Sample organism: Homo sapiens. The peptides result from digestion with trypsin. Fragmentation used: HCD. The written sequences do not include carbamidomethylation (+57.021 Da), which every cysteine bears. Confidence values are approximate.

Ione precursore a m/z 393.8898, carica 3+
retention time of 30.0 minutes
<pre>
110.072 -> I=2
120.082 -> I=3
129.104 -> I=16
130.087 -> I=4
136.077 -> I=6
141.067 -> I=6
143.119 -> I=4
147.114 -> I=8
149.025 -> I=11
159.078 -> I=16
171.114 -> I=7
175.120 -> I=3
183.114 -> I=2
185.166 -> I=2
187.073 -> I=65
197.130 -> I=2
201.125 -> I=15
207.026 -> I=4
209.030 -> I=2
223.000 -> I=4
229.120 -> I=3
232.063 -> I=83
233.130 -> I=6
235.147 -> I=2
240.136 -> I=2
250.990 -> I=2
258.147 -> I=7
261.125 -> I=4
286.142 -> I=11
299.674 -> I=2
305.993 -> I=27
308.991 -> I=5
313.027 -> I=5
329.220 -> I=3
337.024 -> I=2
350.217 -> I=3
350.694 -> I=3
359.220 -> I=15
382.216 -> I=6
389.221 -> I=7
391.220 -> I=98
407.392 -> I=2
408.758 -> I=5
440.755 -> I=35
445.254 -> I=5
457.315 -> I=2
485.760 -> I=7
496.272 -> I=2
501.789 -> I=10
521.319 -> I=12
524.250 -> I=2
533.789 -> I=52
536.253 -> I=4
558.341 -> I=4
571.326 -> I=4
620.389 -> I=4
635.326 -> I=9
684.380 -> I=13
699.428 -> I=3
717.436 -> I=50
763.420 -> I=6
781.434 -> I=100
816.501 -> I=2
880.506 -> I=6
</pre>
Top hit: LGEVPYKM(+15.99)VK, 99%
Modifications: oxidation on M8 | Molecular formula: C54H90N12O15S | Calculated mass: 1178.6369 Da | Error: +9.0 ppm | Protein match: DNA repair protein complementing XP-C cells (XPC, Q01831) | Residues: 699-708 | Species: Homo sapiens | Precursor neutral mass: 1178.648 Da | Residues the ladder does not order: K7-V9
Annotated peaks:
  129.104 y1-H2O
  130.087 y1-NH3
  136.077 immonium Y
  143.119 a2
  147.114 y1
  159.078 internal-GE-CO
  171.114 b2
  187.073 internal-GE
  197.130 internal-VP
  201.125 internal-EV-CO
  229.120 internal-EV
  233.130 internal-PY-CO
  261.125 internal-PY
  286.142 internal-GEV
  329.220 y3-CH4SO
  359.220 y6-CH4SO(2+)
  389.221 internal-PYK
  391.220 y6(2+)
  408.758 y7-CH4SO(2+)
  440.755 y7(2+)
  457.315 y4-CH4SO
  501.789 y9-CH4SO(2+)
  521.319 y4
  533.789 y9(2+)
  635.326 internal-PYKM(+15.99)V
  684.380 y5
  717.436 y6-CH4SO
  781.434 y6
  816.501 y7-CH4SO
  880.506 y7